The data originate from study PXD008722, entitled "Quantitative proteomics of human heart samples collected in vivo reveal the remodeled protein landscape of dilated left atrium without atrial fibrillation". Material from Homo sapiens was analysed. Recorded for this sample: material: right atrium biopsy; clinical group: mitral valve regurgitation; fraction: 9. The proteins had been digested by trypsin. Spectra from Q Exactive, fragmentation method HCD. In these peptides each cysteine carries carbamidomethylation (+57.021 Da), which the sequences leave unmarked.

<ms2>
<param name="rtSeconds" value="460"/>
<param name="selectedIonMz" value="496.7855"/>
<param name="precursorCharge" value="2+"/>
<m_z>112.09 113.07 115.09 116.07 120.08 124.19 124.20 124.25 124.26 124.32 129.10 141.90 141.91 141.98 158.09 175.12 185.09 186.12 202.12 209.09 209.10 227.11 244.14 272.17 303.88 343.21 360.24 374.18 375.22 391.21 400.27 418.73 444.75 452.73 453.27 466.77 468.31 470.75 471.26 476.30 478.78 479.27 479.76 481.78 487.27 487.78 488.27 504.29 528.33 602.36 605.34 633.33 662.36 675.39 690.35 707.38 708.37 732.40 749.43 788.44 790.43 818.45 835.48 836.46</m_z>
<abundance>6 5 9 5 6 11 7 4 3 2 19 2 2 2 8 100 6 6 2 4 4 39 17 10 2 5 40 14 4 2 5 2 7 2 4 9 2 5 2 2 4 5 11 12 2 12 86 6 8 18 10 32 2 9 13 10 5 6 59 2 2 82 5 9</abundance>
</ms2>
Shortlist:
#1 SRFLEGKR | 0.99
Molecular formula: C43H73N15O12 | Monoisotopic mass: 991.5563 Da | Precursor error: +0.1 ppm | Bonds covered: 7 of 7 | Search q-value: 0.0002 | Protein match: NADH-ubiquinone oxidoreductase 75 kDa subunit, mitochondrial (NDUFS1, P28331) | Species: Homo sapiens | Precursor neutral mass: 991.556 Da | Order not fixed by the main ion series: none
Matched peaks:
175.12,y1
360.24,y3
602.36,y5
749.43,y6
375.22,y6(2+)
453.27,y7(2+)
244.14,b2
391.21,b3
504.29,b4
633.33,b5
690.35,b6
818.45,b7
158.09,y1-17
343.21,y3-17
471.26,y4-18
732.40,y6-17
444.75,y7-17(2+)
227.11,b2-17
374.18,b3-17
487.27,b4-17
476.30,a4
605.34,a5
662.36,a6
487.78,precursor-18(2+)
488.27,precursor-17(2+)
186.12,internal-GK
112.09,immonium R-17
120.08,immonium F